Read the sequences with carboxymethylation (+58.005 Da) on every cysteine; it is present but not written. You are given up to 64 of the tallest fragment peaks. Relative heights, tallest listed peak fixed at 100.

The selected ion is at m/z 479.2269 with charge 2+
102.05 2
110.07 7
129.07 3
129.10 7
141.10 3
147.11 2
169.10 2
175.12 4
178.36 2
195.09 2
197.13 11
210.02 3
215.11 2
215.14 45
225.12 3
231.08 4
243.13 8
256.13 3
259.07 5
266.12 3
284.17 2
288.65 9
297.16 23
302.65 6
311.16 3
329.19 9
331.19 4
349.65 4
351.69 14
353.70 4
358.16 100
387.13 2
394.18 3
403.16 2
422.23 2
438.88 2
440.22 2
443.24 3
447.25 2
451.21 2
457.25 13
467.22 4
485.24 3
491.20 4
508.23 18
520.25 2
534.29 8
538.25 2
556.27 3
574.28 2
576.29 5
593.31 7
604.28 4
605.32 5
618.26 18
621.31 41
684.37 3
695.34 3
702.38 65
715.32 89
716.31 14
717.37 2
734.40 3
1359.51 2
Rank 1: EIPCQGPR
Estimated confidence: firm, 99%
Not ruled out: none
Calculated monoisotopic mass: 956.4386 Da
Share of listed intensity explained: 48%
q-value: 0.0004
Source protein: A-kinase anchor protein 3 (AKAP3, O75969)
Location: 105-112
Protein's organism: Homo sapiens
Neutral mass: 956.439 Da
Order taken from the database: E1-I2, G6-P7
Marked peaks: 175.12 is y1, 329.19 is y3, 457.25 is y4, 618.26 is y5, 715.32 is y6, 358.16 is y6²⁺, 243.13 is b2, 440.22 is y4-NH3, 349.65 is y6-NH3²⁺, 225.12 is b2-H2O, 102.05 is a1, 215.14 is a2, 231.08 is internal-PC-CO, 259.07 is internal-PC, 387.13 is internal-PCQ

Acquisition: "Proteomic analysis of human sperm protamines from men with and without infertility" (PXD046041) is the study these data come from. The sample was obtained from Homo sapiens. Sample details: material: sperm; extract: acid-extracted protamines, gel bands of protamine 1 and 2. The digesting enzyme was trypsin. MS/MS acquired on Orbitrap Fusion Lumos.